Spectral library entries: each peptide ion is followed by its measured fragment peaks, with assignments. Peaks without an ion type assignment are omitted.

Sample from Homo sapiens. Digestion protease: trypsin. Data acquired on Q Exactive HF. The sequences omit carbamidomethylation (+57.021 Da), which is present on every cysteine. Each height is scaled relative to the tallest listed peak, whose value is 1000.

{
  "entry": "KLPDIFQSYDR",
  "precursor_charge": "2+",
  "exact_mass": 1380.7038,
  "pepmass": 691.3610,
  "moz": [1140.537,175.119,928.446,815.381,136.076,570.771,1043.483,120.081,668.304,242.186,326.173,540.239],
  "h": [1000,422,373,364,280,248,235,233,224,107,105,99],
  "annotation": ["y9","y1","y7","y6","immonium Y","y9^2","y8","immonium F","y5","b2","int. LPD","y4"]
}
Confidence: confident, 99%

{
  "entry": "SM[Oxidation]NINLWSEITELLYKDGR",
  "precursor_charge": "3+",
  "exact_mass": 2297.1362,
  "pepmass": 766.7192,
  "moz": [232.140,235.074,200.139,159.092,638.324,751.408,349.117,1336.699,228.135,136.075],
  "h": [1000,751,670,424,400,331,321,243,230,219],
  "annotation": ["y2","b2","int. NI-28","immonium W","y5","y6","b3","y11","int. NI","immonium Y"]
}
Confidence: confident, 99%